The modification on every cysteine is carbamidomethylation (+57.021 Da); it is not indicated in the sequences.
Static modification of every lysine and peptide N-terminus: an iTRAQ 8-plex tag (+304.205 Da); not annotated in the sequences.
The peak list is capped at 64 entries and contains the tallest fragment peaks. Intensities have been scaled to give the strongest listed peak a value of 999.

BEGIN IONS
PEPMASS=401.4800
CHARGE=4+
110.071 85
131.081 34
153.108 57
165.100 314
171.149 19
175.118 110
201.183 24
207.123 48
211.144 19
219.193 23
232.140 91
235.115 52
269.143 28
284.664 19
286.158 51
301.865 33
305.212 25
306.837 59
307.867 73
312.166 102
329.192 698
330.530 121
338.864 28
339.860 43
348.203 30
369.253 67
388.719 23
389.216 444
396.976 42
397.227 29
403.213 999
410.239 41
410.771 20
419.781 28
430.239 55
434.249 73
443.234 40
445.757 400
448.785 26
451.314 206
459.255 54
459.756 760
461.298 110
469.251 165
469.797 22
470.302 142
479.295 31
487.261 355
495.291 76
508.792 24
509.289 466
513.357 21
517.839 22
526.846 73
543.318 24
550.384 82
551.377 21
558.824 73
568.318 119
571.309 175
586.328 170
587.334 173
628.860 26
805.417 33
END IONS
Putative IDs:
1. EHPHIVVGTPGR, confident
Molecular formula: C64[13C]7H115N22[15N]O19; Monoisotopic mass: 1601.8945 Da; Intensity explained: 68%; Bonds covered: 10 of 11; From protein: RNA helicase (helicase_5, B7GEM2); Position in protein: 166-177; Precursor neutral mass: 1601.891 Da; Order not shown by the fragments: P3-H4
Labelled peaks:
  110.071 imm(H)
  165.100 y_3(2+)
  175.118 y_1
  232.140 y_2
  269.143 b_4(3+)
  284.664 y_6-18(2+)
  286.158 b_2(2+)
  305.212 cleaved tag
  306.837 b_5(3+)
  312.166 y_3-17
  329.192 y_3
  339.860 b_6(3+)
  348.203 PHI internal
  396.976 precursor-18(4+)
  397.227 precursor-17(4+)
  403.213 b_4(2+)
  430.239 y_4
  434.249 b_1
  459.756 b_5(2+)
  469.251 y_5-18
  487.261 y_5
  509.289 b_6(2+)
  543.318 a_2
  558.824 b_7(2+)
  568.318 y_6-18
  571.309 b_2
  586.328 y_6
  587.334 b_8(2+)
  628.860 b_9-18(2+)
  805.417 b_4

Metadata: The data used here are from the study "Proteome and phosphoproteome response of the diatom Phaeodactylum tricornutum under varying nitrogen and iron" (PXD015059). Taxon: Phaeodactylum tricornutum. Sample details: material: cells. enzyme=trypsin. Mass spectrometer used: LTQ Orbitrap Velos.